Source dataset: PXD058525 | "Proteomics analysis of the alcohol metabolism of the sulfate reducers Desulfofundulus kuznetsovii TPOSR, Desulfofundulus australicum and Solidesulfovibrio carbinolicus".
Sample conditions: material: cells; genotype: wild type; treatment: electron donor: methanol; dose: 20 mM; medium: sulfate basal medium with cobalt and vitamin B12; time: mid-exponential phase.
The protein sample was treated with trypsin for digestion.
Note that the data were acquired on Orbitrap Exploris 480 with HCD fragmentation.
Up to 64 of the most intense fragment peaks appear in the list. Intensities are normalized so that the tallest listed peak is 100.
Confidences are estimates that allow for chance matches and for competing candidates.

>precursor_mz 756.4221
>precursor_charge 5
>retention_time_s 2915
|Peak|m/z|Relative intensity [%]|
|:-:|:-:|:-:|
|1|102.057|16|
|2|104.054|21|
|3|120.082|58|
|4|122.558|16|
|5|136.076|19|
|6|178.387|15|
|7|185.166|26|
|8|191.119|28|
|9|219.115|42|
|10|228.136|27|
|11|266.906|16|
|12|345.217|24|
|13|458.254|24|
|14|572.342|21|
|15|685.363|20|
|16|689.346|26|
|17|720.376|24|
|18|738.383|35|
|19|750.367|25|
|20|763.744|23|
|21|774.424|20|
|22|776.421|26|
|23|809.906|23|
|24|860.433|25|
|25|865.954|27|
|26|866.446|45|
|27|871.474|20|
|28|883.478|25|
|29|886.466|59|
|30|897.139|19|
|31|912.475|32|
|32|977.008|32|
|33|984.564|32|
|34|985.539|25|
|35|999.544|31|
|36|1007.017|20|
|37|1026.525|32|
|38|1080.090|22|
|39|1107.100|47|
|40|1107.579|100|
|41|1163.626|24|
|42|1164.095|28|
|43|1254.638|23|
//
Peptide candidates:
1) FTNALTTHPVTGQALPKYGTNILINILNEAGGLPTK 0.60
Interpreted peaks:
1107.579: b32 3+
886.466: y9
120.082: imm(F)
738.383: b21 3+
999.544: y10
228.136: int GGL
720.376: b14 2+
1163.626: b22 2+
345.217: y3
572.342: y6
136.076: imm(Y)
102.057: imm(E)